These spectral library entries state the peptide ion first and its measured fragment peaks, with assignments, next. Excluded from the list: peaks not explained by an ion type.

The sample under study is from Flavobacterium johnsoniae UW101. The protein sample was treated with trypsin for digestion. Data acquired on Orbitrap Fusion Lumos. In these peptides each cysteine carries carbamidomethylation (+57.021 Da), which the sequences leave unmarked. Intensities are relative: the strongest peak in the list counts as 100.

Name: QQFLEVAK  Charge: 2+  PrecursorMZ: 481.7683
101.070/16 a1
120.080/100 imm. F
129.102/62 y1-18
130.086/38 y1-17
147.112/68 y1
200.139/23 y2-18
218.150/66 y2
239.114/27 b2-18
240.098/56 b2-17
317.218/51 y3
387.167/24 b3-17
390.199/22 internal FLE
428.247/20 y4-18
446.260/57 y4
472.765/33 parent-18(2+)
499.266/23 b4-18
559.343/53 y5
628.308/73 b5-18
706.414/68 y6
727.375/31 b6-18
ID confidence: 99%

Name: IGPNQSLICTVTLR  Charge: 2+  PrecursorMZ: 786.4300
155.081/5 internal GP
175.118/12 y1
184.108/5 internal PN-28
212.102/24 internal PN
243.108/7 internal NQ
269.124/12 internal GPN
288.203/5 y2
340.161/19 internal PNQ
354.214/4 a4
365.181/5 b4-17
382.208/8 b4
389.250/9 y3
397.182/10 internal GPNQ
427.193/4 internal PNQS
488.317/5 y4
493.242/3 b5-17
580.271/4 b6-17
586.826/4 y10-18(2+)
589.366/13 y5
692.870/5 y12-17(2+)
693.361/5 b7-17
701.379/12 y12(2+)
710.379/5 b7
721.374/6 y13-17(2+)
749.396/70 y6
862.479/73 y7
975.562/60 y8
1044.583/4 y9-18
1062.594/100 y9
1172.638/4 y10-18
1173.627/12 y10-17
1190.651/38 y10
1304.693/25 y11
1458.763/4 y13
ID confidence: 99%

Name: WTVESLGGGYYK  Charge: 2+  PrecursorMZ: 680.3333
129.102/25 y1-18
130.086/7 y1-17
136.076/24 imm. Y
147.113/16 y1
159.092/73 imm. W
173.128/12 internal TV-28
201.124/15 internal TV
229.119/7 internal VE
260.140/20 a2
270.124/42 b2-18
288.135/30 b2
292.166/4 y2-18
310.177/25 y2
316.150/5 internal VES
330.167/4 internal TVE
335.135/5 internal GGGY
369.193/16 b3-18
473.240/9 y3
530.261/12 y4
587.283/15 y5
644.304/71 y6
757.388/31 y7
844.420/73 y8
955.452/21 y9-18
973.463/75 y9
1054.525/4 y10-18
1072.531/100 y10
1155.571/4 y11-18
1173.578/47 y11
ID confidence: 99%